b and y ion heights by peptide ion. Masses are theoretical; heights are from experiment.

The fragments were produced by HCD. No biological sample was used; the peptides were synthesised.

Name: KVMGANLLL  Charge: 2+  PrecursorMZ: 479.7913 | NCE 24
	132.102 23 "y1"
	245.186 14 "y2"
	301.160 2 "b6^2+"
	357.702 26 "b7^2+"
	359.211 2 "b3"
	414.244 8 "b8^2+"
	487.270 2 "b5"
	601.313 26 "b6"
	714.397 100 "b7"
	731.412 1 "y7"
	827.481 40 "b8"

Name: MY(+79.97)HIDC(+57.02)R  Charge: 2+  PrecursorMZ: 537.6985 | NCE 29
	175.119 13 "y1"
	335.150 56 "y2"
	350.663 100 "y5^2+"
	375.077 15 "b2"
	450.177 45 "y3"
	472.178 52 "y6^2+"
	512.136 45 "b3"
	563.261 51 "y4"
	625.220 9 "b4"
	700.320 54 "y5"
	740.247 22 "b5"
	943.349 12 "y6"

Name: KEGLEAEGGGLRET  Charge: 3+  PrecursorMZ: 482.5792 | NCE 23
	120.066 8 "y1"
	249.108 2 "y2"
	258.145 3 "b2"
	259.650 4 "y4^2+"
	279.150 7 "b5^2+"
	288.161 18 "y5^2+"
	314.669 9 "b6^2+"
	315.166 3 "b3"
	316.672 30 "y6^2+"
	345.182 47 "y7^2+"
	379.190 17 "b7^2+"
	405.209 30 "y3"
	407.701 10 "b8^2+"
	409.704 7 "y8^2+"
	428.250 11 "b4"
	436.211 9 "b9^2+"
	445.222 6 "y9^2+"
	464.722 2 "b10^2+"
	518.293 19 "y4"
	557.293 49 "b5"
	575.315 41 "y5"
	599.315 6 "b12^2+"
	628.330 72 "b6"
	632.336 40 "y6"
	663.836 8 "b13^2+"
	689.358 100 "y7"
	757.373 37 "b7"
	814.394 10 "b8"
	818.400 9 "y8"
	871.416 4 "b9"
	889.437 2 "y9"
	928.437 4 "b10"

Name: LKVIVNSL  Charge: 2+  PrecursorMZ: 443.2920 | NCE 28
	132.102 68 "y1"
	219.134 100 "y2"
	242.186 54 "b2"
	333.177 27 "y3"
	334.229 5 "b6^2+"
	341.255 54 "b3"
	377.745 11 "b7^2+"
	432.245 16 "y4"
	454.339 49 "b4"
	553.407 43 "b5"
	644.398 3 "y6"
	667.450 27 "b6"
	754.482 35 "b7"
	772.493 14 "y7"

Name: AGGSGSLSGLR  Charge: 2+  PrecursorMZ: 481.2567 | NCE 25
	129.066 29 "b2"
	175.119 10 "y1"
	186.087 26 "b3"
	273.119 26 "b4"
	288.203 4 "y2"
	316.690 1 "y6^2+"
	330.141 9 "b5"
	345.224 30 "y3"
	388.717 12 "y8^2+"
	417.173 5 "b6"
	417.227 23 "y9^2+"
	432.257 86 "y4"
	445.738 24 "y10^2+"
	530.257 5 "b7"
	545.341 55 "y5"
	617.289 2 "b8"
	632.373 48 "y6"
	689.394 100 "y7"
	776.426 29 "y8"
	833.448 33 "y9"
	890.469 19 "y10"

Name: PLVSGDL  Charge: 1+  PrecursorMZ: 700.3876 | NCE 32
	132.102 3 "y1"
	211.144 100 "b2"
	247.129 5 "y2"
	304.150 4 "y3"
	310.213 34 "b3"
	391.182 11 "y4"
	397.245 11 "b4"
	454.266 3 "b5"
	490.251 12 "y5"
	569.293 20 "b6"
	603.335 2 "y6"

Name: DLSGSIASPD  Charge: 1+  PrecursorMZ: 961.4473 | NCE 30
	229.118 27 "b2"
	231.098 100 "y2"
	316.150 22 "b3"
	318.130 36 "y3"
	373.172 33 "b4"
	460.204 79 "b5"
	573.288 17 "b6"
	644.325 46 "b7"
	731.357 25 "b8"

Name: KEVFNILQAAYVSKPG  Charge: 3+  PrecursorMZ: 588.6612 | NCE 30
	173.092 69 "y2"
	258.145 6 "b2"
	301.187 21 "y3"
	309.666 6 "b5^2+"
	325.679 11 "y6^2+"
	357.213 7 "b3"
	361.198 4 "y7^2+"
	366.208 8 "b6^2+"
	388.219 35 "y4"
	422.750 20 "b7^2+"
	486.779 14 "b8^2+"
	487.287 51 "y5"
	504.282 7 "b4"
	522.298 24 "b9^2+"
	618.325 34 "b5"
	650.351 56 "y6"
	721.388 25 "y7"
	731.409 100 "b6"
	732.398 44 "b13^2+"
	792.425 27 "y8"
	844.493 42 "b7"
	920.484 17 "y9"
	972.551 20 "b8"
	1043.588 13 "b9"
	1114.625 13 "b10"
	1277.689 4 "b11"

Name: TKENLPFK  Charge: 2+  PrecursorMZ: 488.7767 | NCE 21
	147.113 12 "y1"
	230.150 45 "b2"
	294.181 4 "y2"
	342.190 2 "b6^2+"
	359.193 9 "b3"
	391.234 29 "y3"
	438.253 31 "y7^2+"
	473.235 2 "b4"
	504.318 5 "y4"
	586.320 15 "b5"
	618.361 14 "y5"
	683.372 2 "b6"
	747.404 100 "y6"
	830.441 11 "b7"
	875.499 2 "y7"

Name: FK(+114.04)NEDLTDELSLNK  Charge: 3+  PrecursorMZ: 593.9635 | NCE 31
	147.113 14 "y1"
	261.156 50 "y2"
	317.153 2 "b4^2+"
	374.240 21 "y3"
	374.667 23 "b5^2+"
	390.214 20 "b2"
	409.716 2 "y7^2+"
	431.209 8 "b6^2+"
	460.240 9 "y8^2+"
	461.272 90 "y4"
	481.733 21 "b7^2+"
	504.257 10 "b3"
	539.246 5 "b8^2+"
	574.356 66 "y5"
	603.767 4 "b9^2+"
	633.299 13 "b4"
	660.309 1 "b10^2+"
	703.398 50 "y6"
	703.825 2 "b11^2+"
	748.326 89 "b5"
	816.907 1 "y13^2+"
	818.425 100 "y7"
	861.410 44 "b6"
	919.473 55 "y8"
	962.458 7 "b7"
	1032.557 4 "y9"
	1077.485 7 "b8"
	1206.527 7 "b9"